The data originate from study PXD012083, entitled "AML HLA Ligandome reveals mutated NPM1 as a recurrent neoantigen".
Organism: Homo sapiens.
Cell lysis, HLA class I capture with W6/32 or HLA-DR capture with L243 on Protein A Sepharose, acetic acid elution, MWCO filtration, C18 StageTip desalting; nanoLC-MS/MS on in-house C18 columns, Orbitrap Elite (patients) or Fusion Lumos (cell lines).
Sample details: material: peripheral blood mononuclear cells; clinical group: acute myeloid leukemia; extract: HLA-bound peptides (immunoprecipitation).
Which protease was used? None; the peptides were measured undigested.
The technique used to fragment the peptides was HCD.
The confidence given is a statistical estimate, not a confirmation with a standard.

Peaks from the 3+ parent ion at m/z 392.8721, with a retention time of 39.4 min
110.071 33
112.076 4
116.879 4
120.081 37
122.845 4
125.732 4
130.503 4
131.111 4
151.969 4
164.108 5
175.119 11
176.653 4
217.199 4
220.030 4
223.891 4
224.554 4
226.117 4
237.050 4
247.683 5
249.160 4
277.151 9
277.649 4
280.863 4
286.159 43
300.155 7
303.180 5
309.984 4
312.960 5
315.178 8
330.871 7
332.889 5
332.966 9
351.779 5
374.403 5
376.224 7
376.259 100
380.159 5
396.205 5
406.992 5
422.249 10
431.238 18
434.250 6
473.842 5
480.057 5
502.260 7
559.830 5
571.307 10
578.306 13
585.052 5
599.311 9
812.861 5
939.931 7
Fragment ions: Imm-F 120.08, Imm-H 110.07, y(3) 431.24, y(4) 578.31, y(1) 175.12, a(5) 571.31, b(5) 599.31, b(3) 315.18, b(5)(2+) 300.16, y(2) 303.18
Rank 1: GTRFHFQQR [99%]
Chemical formula: C52H77N19O13
Precursor error: -0.3 ppm
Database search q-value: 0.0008
From protein: Methylcytosine dioxygenase TET2 (TET2, Q6N021)
Taxon: Homo sapiens